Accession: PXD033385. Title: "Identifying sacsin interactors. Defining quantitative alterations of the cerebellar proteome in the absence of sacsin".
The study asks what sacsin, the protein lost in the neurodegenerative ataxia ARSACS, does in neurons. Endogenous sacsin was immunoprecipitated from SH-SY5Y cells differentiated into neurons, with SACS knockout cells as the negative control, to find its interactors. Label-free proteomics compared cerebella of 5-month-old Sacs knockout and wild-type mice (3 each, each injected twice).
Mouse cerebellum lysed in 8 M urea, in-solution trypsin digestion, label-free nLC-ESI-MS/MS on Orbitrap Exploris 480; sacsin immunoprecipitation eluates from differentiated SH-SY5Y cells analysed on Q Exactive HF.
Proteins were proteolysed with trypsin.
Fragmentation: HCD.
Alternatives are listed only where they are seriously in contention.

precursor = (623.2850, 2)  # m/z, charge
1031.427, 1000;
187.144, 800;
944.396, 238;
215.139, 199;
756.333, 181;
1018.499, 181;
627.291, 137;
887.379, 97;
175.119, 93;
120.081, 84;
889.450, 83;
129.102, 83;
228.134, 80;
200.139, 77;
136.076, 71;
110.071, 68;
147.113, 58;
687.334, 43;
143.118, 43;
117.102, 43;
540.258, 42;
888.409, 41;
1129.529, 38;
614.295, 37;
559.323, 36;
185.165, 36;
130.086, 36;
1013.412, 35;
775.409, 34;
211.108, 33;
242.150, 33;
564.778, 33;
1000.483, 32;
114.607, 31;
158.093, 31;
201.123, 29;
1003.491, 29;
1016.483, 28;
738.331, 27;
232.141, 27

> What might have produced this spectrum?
{"TLSGMESYCVR": 0.99}

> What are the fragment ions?
1031.427 is y9, 187.144 is a2, 944.396 is y8, 215.139 is b2, 756.333 is y6, 627.291 is y5, 887.379 is y7, 175.119 is y1, 136.076 is immonium Y, 540.258 is y4, 1013.412 is y9-H2O, 158.093 is y1-NH3, 201.123 is int. LS

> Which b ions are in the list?
b2.

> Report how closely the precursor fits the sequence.
The theoretical value, m/z 623.2837, yields a relative error of +2.0 ppm.

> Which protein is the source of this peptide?
T-complex protein 1 subunit delta (CCT4, P50991, Homo sapiens), residues 442 to 452; number of other genes with the same peptide: 1.

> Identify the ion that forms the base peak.
For m/z 1031.427, the assignment is y9: the last 9 residues (SGMESYCVR), charge 1+.